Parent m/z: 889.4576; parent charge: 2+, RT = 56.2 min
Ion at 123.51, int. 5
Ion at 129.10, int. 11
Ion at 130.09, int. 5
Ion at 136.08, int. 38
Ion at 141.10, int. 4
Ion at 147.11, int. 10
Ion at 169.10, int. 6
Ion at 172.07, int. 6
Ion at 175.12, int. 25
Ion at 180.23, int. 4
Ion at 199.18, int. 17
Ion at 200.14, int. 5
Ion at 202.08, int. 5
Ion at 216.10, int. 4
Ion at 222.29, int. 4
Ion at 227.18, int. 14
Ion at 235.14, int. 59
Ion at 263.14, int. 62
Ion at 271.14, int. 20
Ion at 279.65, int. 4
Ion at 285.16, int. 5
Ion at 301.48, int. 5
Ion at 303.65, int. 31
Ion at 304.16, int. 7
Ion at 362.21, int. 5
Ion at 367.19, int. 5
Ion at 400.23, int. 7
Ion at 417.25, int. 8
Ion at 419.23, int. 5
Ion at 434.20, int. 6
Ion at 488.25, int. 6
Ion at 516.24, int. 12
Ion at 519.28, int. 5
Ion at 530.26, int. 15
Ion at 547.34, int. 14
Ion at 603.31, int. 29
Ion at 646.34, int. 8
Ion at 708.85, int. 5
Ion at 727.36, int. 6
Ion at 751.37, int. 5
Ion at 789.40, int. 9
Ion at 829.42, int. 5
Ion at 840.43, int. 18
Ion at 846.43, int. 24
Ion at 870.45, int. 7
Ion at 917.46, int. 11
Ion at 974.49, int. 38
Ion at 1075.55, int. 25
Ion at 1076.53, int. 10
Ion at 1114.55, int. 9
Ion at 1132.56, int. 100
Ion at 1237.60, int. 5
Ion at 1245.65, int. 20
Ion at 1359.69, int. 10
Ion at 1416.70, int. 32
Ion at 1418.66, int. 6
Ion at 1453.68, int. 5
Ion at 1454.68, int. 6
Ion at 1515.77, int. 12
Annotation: [(136.08, "imm. Y"), (172.07, "int GN"), (175.12, "y1+"), (216.10, "int GTG"), (235.14, "a2+"), (263.14, "b2+"), (271.14, "int VGN"), (285.16, "int GNL"), (304.16, "y2+"), (362.21, "b3+"), (417.25, "y3+"), (419.23, "b4+"), (434.20, "int YVGN"), (516.24, "b5-NH3+"), (603.31, "y5+"), (646.34, "b6+"), (708.85, "y14++"), (789.40, "y6+"), (846.43, "y7+"), (917.46, "y8+"), (974.49, "y9+"), (1075.55, "y10+"), (1114.55, "y11-H2O+"), (1132.56, "y11+"), (1245.65, "y12+"), (1359.69, "y13+"), (1416.70, "y14+"), (1515.77, "y15+")]
Peptide: VYVGNLGTGAGK[Carboxymethyl]GELER (more likely than not, 75%); else another sequence or form (less likely, 25%)
Measured neutral mass: 1776.901 Da

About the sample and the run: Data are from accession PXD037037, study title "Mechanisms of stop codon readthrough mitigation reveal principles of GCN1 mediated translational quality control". Species in the dataset: Caenorhabditis elegans and Homo sapiens. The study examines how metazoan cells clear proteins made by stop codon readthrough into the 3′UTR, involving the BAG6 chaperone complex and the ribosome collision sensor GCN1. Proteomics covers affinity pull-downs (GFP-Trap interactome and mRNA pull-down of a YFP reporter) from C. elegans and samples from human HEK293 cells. Peptides were generated by digestion with trypsin. Note that the data were acquired on Q Exactive HF with HCD fragmentation.